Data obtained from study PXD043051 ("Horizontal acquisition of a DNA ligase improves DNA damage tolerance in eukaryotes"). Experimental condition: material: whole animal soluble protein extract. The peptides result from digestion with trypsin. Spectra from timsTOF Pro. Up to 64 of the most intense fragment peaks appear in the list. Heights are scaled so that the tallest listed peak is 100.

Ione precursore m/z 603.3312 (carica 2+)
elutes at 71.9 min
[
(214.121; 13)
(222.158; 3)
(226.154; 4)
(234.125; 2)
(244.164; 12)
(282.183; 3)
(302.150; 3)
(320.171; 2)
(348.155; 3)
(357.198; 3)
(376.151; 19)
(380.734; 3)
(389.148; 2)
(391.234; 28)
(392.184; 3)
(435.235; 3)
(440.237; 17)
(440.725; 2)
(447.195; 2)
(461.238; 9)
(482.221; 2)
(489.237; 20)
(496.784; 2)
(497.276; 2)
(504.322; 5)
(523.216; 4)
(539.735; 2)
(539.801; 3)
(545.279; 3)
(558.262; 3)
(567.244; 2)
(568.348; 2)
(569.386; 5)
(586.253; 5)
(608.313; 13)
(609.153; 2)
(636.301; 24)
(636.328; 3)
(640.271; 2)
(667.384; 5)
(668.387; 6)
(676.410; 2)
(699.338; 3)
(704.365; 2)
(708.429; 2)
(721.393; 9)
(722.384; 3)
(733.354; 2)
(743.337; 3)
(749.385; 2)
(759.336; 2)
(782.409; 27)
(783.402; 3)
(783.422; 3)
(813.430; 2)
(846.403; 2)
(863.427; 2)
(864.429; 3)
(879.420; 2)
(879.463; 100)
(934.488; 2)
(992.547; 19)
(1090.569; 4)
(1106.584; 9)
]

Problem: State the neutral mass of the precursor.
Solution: 1204.648 Da; that is (m/z − 1.00728) times 2.

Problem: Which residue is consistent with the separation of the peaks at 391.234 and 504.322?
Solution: The separation is 113.088, consistent with leucine or isoleucine (L/I) at residue mass 113.084.

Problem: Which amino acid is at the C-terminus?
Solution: K = lysine.

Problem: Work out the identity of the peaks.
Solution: 244.164 y2 +PK, 391.234 y3 +F, 504.322 y4 +L, 667.384 y5 +Y, 782.409 y6 +D, 879.463 y7 +P, 440.237 y7++, 992.547 y8 +L, 496.784 y8++, 1106.584 y9 +N, 214.121 b2 +VN, 226.154 y2-H2O, 545.279 y9-NH3++, 376.151 int(PDY), 392.184 int(DYL), 489.237 int(LPDY), 636.301 int(PDYLF), 733.354 int(PDYLFP)

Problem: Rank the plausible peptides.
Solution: VNLPDYLFPK
Estimated confidence: confident
Also possible: none in contention

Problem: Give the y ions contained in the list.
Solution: y2, y3, y4, y5, y6, y7, y8 and y9.

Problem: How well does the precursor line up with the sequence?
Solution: The theoretical value, m/z 603.3319, yields a relative error of -1.1 ppm.

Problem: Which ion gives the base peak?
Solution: Assignment for m/z 879.463: y7, i.e. the last 7 residues (PDYLFPK), charge 1+.